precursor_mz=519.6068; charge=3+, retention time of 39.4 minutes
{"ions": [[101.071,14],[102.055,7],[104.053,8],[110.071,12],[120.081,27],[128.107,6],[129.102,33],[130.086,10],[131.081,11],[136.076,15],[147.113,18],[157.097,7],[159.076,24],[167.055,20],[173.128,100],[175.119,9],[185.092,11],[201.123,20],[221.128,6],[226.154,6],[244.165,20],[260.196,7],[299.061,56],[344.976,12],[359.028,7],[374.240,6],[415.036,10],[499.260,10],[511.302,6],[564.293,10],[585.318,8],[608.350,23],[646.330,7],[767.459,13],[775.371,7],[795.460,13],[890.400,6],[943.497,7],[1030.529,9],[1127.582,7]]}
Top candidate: TVSAAPSSFTPHNLK
P(correct): 0.99
Modifications: none
Elemental formula: C69H109N19O22
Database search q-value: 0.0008
Protein: Cyclin-dependent kinase 12 (Cdk12, Q9VP22)
Protein's organism: Drosophila melanogaster
Explained peaks: 110.071: Imm-H | 120.081: Imm-F | 129.102: y1-H2O | 130.086: y1-NH3 | 131.081: int. SA-CO | 147.113: y1 | 157.097: int. PS-CO | 159.076: int. SA | 173.128: a2 | 185.092: int. PS | 201.123: b2 | 260.196: y2 | 374.240: y3 | 511.302: y4 | 564.293: y10^2+ | 608.350: y5 | 943.497: y8 | 1030.529: y9 | 1127.582: y10

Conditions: This one is from Drosophila melanogaster. Digestion of the proteins employed trypsin. Mass spectrometer Q Exactive, fragmentation HCD.